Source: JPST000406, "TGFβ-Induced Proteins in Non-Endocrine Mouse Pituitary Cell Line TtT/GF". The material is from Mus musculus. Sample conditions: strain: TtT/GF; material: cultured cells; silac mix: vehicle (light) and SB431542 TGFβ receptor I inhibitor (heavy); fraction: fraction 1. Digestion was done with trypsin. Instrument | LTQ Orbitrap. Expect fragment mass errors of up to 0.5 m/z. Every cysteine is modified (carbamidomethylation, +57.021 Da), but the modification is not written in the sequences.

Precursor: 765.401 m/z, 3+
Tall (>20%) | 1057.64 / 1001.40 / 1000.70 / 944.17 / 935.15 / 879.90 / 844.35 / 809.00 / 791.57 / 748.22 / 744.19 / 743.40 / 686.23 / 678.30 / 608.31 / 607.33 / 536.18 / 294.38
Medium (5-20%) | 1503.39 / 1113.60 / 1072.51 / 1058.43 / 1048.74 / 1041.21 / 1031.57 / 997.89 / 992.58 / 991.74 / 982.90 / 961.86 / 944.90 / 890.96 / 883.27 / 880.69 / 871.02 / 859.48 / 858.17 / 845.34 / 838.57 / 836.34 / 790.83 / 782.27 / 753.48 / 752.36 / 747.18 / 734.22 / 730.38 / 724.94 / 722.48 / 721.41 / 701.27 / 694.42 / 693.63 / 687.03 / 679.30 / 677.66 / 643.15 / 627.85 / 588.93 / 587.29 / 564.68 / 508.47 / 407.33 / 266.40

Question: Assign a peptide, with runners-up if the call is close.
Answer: VQDDEVGDGTTSVTVLAAELLR[Label:13C(6)] - 0.99

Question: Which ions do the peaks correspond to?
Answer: b7 743.40, b17(2+) 844.35, y5 607.33, b21(2+) 1057.64, b20(2+) 1001.40, y4 536.18, y6 678.30, b16(2+) 809.00, b19(2+) 944.17, y2 294.38, b18(2+) 879.90, y7 791.57, b6 686.23, y5 M+1 608.31, y6 M+1 679.30, y9 991.74, b15(2+) 752.36, y3 407.33, b8 858.17, b21-18(2+) 1048.74, b5 587.29, y9 M+1 992.58, b18-18(2+) 871.02, b6 M+1 687.03